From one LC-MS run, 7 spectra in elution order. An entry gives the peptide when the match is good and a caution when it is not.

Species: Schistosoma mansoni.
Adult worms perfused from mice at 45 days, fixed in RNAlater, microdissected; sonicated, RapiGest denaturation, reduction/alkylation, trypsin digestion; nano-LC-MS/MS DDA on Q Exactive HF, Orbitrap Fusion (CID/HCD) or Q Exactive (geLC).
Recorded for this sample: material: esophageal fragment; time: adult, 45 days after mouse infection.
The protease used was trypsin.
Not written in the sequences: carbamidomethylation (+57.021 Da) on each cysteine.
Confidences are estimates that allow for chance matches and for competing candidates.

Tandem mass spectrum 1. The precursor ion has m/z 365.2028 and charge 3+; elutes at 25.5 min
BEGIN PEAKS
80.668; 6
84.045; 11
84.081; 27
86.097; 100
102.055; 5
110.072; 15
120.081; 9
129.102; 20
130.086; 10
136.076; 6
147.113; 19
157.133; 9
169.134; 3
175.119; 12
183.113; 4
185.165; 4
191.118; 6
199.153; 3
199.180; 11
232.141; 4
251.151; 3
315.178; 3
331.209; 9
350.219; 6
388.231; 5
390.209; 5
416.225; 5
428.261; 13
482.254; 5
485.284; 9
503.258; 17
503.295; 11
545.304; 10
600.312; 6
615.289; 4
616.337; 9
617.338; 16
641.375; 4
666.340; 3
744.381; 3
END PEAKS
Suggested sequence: ASRLRGDYR, leaning, 65%
Matched peaks: 86.097 [Imm-L/I]; 136.076 [Imm-Y]; 175.119 [y1]; 315.178 [b3]; 390.209 [y6 2+]; 428.261 [b4]; 503.258 [y8-NH3 2+]; 641.375 [b6]; 666.340 [y5]

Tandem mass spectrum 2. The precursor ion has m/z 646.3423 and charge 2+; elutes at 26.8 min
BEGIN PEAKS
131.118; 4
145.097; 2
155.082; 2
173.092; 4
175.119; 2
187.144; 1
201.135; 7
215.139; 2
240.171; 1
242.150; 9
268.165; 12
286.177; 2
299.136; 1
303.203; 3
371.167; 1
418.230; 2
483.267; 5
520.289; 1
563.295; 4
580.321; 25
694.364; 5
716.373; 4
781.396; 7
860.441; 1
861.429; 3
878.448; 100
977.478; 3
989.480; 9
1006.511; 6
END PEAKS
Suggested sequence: ATIQPSNPPGGPR, confident, 99%
Mass error: +1.5 ppm | Residues the ladder does not order: A1-T2, P9-P12
Matched peaks: 145.097 [a2]; 155.082 [b2-H2O]; 173.092 [b2]; 175.119 [y1]; 187.144 [int TI-CO]; 215.139 [int TI]; 242.150 [int IQ]; 268.165 [b3-H2O]; 286.177 [b3]; 299.136 [int PSN]; 483.267 [y5]; 563.295 [y6-NH3]; 580.321 [y6]; 694.364 [y7]; 781.396 [y8]; 860.441 [y9-H2O]; 861.429 [y9-NH3]; 878.448 [y9]; 989.480 [y10-NH3]; 1006.511 [y10]

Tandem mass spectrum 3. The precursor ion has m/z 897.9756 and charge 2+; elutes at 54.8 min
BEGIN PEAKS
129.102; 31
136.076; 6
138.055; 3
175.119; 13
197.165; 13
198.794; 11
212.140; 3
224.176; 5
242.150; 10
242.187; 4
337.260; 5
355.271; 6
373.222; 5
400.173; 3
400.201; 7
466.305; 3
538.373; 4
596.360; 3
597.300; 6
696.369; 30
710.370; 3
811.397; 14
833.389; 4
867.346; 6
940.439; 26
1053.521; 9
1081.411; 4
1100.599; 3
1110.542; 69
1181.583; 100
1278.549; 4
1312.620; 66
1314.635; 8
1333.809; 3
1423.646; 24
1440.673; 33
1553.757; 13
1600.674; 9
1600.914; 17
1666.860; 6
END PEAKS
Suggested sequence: KLLQMAGIEDVYTSAR, confident, 99%
Mass error: +1.2 ppm | Residues the ladder does not order: Y12-A15
Matched peaks: 136.076 [Imm-Y]; 175.119 [y1]; 224.176 [b2-H2O]; 242.150 [int LQ]; 242.187 [b2]; 337.260 [b3-H2O]; 355.271 [b3]; 466.305 [b4-NH3]; 596.360 [b5-H2O]; 597.300 [y5]; 696.369 [y6]; 811.397 [y7]; 940.439 [y8]; 1053.521 [y9]; 1110.542 [y10]; 1181.583 [y11]; 1312.620 [y12]; 1423.646 [y13-NH3]; 1440.673 [y13]; 1553.757 [y14]; 1666.860 [y15]

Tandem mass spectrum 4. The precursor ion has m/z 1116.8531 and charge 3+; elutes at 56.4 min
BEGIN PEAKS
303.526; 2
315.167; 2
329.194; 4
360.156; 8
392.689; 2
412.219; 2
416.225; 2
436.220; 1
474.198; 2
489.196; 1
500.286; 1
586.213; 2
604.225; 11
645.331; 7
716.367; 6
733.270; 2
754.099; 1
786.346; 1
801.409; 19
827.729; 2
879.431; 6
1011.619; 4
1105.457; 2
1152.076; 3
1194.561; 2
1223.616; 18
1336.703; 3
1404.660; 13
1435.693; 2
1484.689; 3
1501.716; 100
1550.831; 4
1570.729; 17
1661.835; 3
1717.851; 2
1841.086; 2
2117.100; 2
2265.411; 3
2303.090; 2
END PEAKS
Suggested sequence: SLNPFDEDEPGGLSSSSKPPNWQYAGTASPGR, fairly confident, 90%
Mass error: +1.3 ppm | Residues the ladder does not order: S1-N3, F5-K18, P20-Q23, G26-A28, P30-R32
Matched peaks: 315.167 [b3]; 329.194 [y3]; 360.156 [int PFD]; 412.219 [b4]; 416.225 [y4]; 474.198 [int NPFD]; 489.196 [int PFDE]; 604.225 [int PFDED]; 645.331 [y7]; 716.367 [y8]; 733.270 [int PFDEDE]; 879.431 [y9]; 1404.660 [y13]; 1484.689 [y14-NH3]; 1501.716 [y14]

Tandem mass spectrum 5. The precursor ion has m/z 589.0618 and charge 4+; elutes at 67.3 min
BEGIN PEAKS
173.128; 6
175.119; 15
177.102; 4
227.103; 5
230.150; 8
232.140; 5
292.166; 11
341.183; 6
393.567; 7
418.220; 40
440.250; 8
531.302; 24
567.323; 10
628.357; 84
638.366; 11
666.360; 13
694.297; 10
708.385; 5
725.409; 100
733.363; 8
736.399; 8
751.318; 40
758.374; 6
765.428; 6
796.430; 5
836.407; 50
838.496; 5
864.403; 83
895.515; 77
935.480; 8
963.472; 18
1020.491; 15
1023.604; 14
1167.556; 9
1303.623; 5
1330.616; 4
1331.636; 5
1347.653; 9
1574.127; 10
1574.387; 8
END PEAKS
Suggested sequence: MYRNEGLVGFYKGLPPLWGR, confident, 99%
Mass error: -0.9 ppm | Residues the ladder does not order: M1-E5
Matched peaks: 175.119 [y1]; 232.140 [y2]; 292.166 [int YK]; 418.220 [y3]; 531.302 [y4]; 628.357 [y5]; 694.297 [b5]; 708.385 [y6-NH3]; 725.409 [y6]; 751.318 [b6]; 758.374 [b13 2+]; 836.407 [a7]; 838.496 [y7]; 864.403 [b7]; 895.515 [y8]; 935.480 [a8]; 963.472 [b8]; 1020.491 [b9]; 1023.604 [y9]; 1167.556 [b10]; 1330.616 [b11]

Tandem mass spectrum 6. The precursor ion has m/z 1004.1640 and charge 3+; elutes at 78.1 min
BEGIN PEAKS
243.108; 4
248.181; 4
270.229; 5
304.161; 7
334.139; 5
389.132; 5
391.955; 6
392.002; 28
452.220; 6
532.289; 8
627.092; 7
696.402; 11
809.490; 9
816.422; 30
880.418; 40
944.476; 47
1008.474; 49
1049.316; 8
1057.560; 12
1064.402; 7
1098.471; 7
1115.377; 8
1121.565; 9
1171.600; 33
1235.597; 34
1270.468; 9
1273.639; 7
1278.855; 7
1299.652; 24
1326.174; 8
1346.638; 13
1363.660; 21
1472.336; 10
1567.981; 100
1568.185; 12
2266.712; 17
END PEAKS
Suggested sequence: VKNSPGIIGEFMCTIQNIQTTM[+15.9949]NIER, fairly confident, 90%
Mass error: -0.7 ppm | Residues the ladder does not order: V1-I7, G9-I15, T20-I24, E25-R26
Matched peaks: 304.161 [y2]; 334.139 [int GEF]; 696.402 [b7]; 809.490 [b8]; 816.422 [y7-CH4SO]; 880.418 [y7]; 944.476 [y8-CH4SO]; 1008.474 [y8]; 1057.560 [y9-CH4SO]; 1121.565 [y9]; 1171.600 [y10-CH4SO]; 1235.597 [y10]; 1346.638 [y11-NH3]; 1363.660 [y11]

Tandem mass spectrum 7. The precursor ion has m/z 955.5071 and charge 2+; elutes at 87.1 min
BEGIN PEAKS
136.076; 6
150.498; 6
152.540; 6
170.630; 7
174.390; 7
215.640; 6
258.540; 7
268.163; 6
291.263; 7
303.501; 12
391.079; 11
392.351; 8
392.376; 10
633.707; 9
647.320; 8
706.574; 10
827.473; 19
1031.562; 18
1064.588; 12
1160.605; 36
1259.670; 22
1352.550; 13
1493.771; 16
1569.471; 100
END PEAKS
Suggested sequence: GIFVSFVEGFSPAALGGVR, fairly confident, 90%
Mass error: -5.3 ppm | Residues the ladder does not order: G1-V4, S5-F6, G9-F10, S11-R19
Matched peaks: 827.473 [y9]; 1031.562 [y11]; 1160.605 [y12]; 1259.670 [y13]; 1493.771 [y15]